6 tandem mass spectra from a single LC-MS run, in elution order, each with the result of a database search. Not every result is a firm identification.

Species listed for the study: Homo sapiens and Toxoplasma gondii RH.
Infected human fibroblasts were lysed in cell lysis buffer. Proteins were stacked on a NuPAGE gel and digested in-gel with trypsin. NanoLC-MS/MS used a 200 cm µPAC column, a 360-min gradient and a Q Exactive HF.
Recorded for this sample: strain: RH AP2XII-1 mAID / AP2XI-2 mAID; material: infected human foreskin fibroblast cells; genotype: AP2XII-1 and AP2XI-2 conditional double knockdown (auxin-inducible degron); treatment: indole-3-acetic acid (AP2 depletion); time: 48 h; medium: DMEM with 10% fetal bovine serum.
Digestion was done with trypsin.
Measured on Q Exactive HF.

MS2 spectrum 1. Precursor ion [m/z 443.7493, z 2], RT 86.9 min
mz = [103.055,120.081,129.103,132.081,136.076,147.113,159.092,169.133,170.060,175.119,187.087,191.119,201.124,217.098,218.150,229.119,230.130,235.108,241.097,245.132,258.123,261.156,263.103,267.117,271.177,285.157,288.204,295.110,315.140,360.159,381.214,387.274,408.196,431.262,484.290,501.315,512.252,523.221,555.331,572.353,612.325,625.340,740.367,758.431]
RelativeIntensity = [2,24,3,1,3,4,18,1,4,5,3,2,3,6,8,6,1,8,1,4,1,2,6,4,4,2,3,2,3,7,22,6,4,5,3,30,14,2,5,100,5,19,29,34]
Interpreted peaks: y1 +R 175.119, y2 +L 288.204, y3 +V 387.274, y4 +N 501.315, y5 +A 572.353, y6 +W 758.431, y2-NH3 271.177, y4-NH3 484.290, y5-NH3 555.331, internal-AW-CO 230.130, internal-AW 258.123, internal-ANV 285.157, imm W 159.092
Best match: GAWANVLR
Est. probability: 99%
Calculated monoisotopic mass: 885.4821 Da
Source protein: ADP/ATP translocase (BN1205_001930, B9PRA8)

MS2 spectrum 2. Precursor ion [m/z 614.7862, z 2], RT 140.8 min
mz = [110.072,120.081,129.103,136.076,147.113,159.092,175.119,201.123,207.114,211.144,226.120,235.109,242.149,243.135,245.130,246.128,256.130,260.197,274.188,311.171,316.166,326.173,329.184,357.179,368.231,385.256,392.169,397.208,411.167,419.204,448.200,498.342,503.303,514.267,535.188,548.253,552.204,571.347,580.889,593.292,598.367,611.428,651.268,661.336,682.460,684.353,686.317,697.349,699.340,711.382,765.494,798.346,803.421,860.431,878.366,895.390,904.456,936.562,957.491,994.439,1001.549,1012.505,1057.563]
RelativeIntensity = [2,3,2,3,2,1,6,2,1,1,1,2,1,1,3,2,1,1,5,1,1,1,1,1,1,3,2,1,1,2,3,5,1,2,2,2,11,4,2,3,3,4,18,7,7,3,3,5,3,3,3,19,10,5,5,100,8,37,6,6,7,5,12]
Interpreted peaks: y1 +R 175.119, y3 +GC[Carbamidomethyl] 392.169, y4 +C[Carbamidomethyl] 552.204, y5 +V 651.268, y6 +F 798.346, y7 +P 895.390, y7²⁺ 448.200, b2 +FS 235.109, y7-NH3 878.366, b3-H2O 316.166, a2 207.114, internal-PF 245.130, imm F 120.081
Best match: FSVPFVC[Carbamidomethyl]GC[Carbamidomethyl]R
Est. probability: 99%
Calculated monoisotopic mass: 1227.5529 Da
Source protein: pyridoxal 5'-phosphate synthase (glutamine hydrolyzing) (BN1205_060090, A0A125YYG1)
Probable co-eluting peptide: LIGNM[Oxidation]ALLPIR/2 at m/z 613.87, with y3 385.256, y4 498.342, y5 611.428, y6 682.460

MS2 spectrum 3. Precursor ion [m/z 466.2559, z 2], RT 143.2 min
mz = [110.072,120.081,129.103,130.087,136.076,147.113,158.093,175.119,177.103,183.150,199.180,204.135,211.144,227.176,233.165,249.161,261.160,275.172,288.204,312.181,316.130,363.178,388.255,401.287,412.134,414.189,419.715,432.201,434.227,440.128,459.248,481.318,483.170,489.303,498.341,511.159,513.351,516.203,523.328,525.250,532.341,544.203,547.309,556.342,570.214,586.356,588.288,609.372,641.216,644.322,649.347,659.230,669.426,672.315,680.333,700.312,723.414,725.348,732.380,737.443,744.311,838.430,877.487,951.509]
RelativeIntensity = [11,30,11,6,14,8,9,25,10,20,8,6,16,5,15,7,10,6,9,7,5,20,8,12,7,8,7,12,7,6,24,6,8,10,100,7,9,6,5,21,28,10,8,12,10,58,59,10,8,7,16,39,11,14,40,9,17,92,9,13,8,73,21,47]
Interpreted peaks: y1 +K 147.113, y3 +QI 388.255, y6 +PC[Carbamidomethyl]S 732.380, b6 672.315, y1-H2O 129.103, y1-NH3 130.087, a6 644.322
Best match: KAPC[Carbamidomethyl]SQIK
Est. probability: 70%
Probable co-eluting peptide: NAFLLLHEFHR/3 at m/z 466.26, with y1 175.119, y3 459.248, y4 588.288, y5 725.348, y6 838.430, y7 951.509

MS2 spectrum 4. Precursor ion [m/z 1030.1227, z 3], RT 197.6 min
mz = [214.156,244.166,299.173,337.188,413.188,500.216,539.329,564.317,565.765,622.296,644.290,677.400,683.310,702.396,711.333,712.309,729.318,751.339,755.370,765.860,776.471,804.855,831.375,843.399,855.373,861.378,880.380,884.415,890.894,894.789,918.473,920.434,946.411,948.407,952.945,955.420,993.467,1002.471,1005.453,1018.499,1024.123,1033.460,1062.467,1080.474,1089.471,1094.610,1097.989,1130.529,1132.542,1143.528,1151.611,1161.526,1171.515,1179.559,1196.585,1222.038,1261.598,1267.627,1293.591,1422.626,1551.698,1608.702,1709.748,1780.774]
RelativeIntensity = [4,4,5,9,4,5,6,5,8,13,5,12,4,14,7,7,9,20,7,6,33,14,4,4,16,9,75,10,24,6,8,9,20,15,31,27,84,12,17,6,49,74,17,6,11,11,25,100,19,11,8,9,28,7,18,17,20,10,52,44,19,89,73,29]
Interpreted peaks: y5 622.296, y6 +E 751.339, y7 +E 880.380, y8 +I 993.467, y9 +H 1130.529, y9²⁺ 565.765, y10 +Y 1293.591, y11 +E 1422.626, y12 +E 1551.698, y13 +G 1608.702, y13²⁺ 804.855, y14 +T 1709.748, y14²⁺ 855.373, y15 +A 1780.774, y15²⁺ 890.894, y16²⁺ +E 955.420, y18²⁺ +GV 1033.460, y19²⁺ +E 1097.989, y20²⁺ +F 1171.515, y21²⁺ +T 1222.038, b3 +QLG 299.173, b10 1080.474, y16-H2O²⁺ 946.411, y19-NH3²⁺ 1089.471, b4-NH3 413.188, b5-NH3 500.216, b7-H2O 729.318, b9-H2O 1005.453, b10-H2O 1062.467, b11-H2O 1161.526, a2 214.156, p-H2O³⁺ 1024.123
Best match: QLGMSETFEGVEATGEEYHIEENFGER
Est. probability: 99%
Calculated monoisotopic mass: 3087.3404 Da
Source protein: Ribosomal protein L5, putative (BN1205_011140, B9PV52)

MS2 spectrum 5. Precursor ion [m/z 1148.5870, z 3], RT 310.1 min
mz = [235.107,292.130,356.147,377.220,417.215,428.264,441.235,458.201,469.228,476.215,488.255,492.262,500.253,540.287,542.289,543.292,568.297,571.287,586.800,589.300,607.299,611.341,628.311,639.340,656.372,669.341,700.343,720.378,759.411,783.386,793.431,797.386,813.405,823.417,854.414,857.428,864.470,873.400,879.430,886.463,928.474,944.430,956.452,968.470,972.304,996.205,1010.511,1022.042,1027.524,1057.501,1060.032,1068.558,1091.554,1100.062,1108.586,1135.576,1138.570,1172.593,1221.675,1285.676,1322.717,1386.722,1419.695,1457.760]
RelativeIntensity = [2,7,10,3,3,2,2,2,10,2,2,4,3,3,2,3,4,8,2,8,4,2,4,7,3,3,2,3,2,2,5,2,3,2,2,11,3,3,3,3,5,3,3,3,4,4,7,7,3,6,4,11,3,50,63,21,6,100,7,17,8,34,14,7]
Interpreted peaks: y4 492.262, y6 +ID 720.378, y7 +H 857.428, y8 +A 928.474, y10 +PF 1172.593, y10²⁺ 586.800, y11 +L 1285.676, y12 +T 1386.722, y13 +A 1457.760, y20²⁺ 1100.062, y21²⁺ +A 1135.576, b2 +AY 235.107, b3 +G 292.130, y4-CH4SO 428.264, y5-CH4SO 543.292, y6-CH4SO 656.372, y7-CH4SO 793.431, y8-CH4SO 864.470, y10-CH4SO 1108.586, y11-CH4SO 1221.675, y12-CH4SO 1322.717, y20-NH3²⁺ 1091.554, b5-H2O 488.255, b6-H2O 589.300, b9-H2O 944.430, internal-PEE 356.147, internal-PEEI 469.228, internal-PSLMA 500.253, internal-PEEIV 568.297, internal-PSLMAQ 628.311, internal-PEEIVA 639.340
Best match: AYGLTTPEEIVAPSLMAQNATLPFAHIDM[Oxidation]LGR
Est. probability: 90%
Calculated monoisotopic mass: 3442.7265 Da
Source protein: NAD/NADP octopine/nopaline dehydrogenase, alpha-helical domain-containing protein (TGRH88_014870, A0A7J6KAM2)

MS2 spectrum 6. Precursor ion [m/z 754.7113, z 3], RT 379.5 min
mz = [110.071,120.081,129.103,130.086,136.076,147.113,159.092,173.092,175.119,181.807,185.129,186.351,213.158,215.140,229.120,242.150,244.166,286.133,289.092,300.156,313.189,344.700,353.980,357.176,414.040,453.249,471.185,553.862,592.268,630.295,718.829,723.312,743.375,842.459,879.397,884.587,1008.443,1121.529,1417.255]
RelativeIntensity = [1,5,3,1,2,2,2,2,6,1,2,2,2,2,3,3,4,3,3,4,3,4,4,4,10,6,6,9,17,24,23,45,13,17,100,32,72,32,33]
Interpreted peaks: y1 +R 175.119, y5 592.268, y6 +M 723.312, y8 +GV 879.397, y9 +E 1008.443, y10 +L 1121.529, b6 630.295, b7 +I 743.375, internal-AI 185.129, internal-IV 213.158, internal-ID 229.120, internal-GAI 242.150, internal-IDA 300.156, internal-DGAI 357.176
Best match: LC[Carbamidomethyl]DGAIIVIDALEGVMSNTDR
Est. probability: 90%
Calculated monoisotopic mass: 2261.1032 Da